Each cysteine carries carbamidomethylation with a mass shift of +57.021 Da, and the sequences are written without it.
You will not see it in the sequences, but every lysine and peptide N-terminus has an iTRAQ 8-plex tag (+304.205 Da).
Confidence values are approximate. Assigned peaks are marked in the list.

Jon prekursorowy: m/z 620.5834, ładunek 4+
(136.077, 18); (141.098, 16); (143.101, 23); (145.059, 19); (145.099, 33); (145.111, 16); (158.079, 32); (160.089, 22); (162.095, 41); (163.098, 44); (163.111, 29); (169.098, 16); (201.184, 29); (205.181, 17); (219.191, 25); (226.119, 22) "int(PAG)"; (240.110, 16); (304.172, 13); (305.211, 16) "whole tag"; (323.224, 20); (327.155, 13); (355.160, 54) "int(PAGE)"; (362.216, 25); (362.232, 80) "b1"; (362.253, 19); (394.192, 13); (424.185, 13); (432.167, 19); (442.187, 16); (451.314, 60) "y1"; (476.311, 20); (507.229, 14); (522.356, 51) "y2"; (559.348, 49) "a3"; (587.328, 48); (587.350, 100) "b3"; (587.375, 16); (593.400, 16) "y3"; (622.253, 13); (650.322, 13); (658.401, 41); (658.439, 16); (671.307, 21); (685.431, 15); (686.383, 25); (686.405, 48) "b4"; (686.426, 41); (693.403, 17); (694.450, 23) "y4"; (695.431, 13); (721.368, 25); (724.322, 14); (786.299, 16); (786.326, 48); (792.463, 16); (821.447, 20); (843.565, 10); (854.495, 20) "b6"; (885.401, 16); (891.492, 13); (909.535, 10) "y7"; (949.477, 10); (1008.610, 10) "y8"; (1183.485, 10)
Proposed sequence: GPQVPAGESTQDVSGATAAK (confident)
PTMs: only the fixed ones
Elemental formula: C91[13C]14H175N29[15N]2O37
Mass error: -5.3 ppm
Matched intensity: 35%
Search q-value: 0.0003
Protein match: ATP binding cassette subfamily D member 1 (ABCD1, A0ABI7VXG5)
Residues: 45-64
Observed mass: 2478.304 Da
Order not shown by the fragments: P2-Q3, P5-A6, G7-D12, S14-A16

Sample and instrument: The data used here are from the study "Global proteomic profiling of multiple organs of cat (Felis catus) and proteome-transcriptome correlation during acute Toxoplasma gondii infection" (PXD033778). The sample was sourced from Felis catus. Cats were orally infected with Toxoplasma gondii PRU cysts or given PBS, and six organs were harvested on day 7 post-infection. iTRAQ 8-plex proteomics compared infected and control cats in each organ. Digest: trypsin. The spectra were recorded on TripleTOF 5600.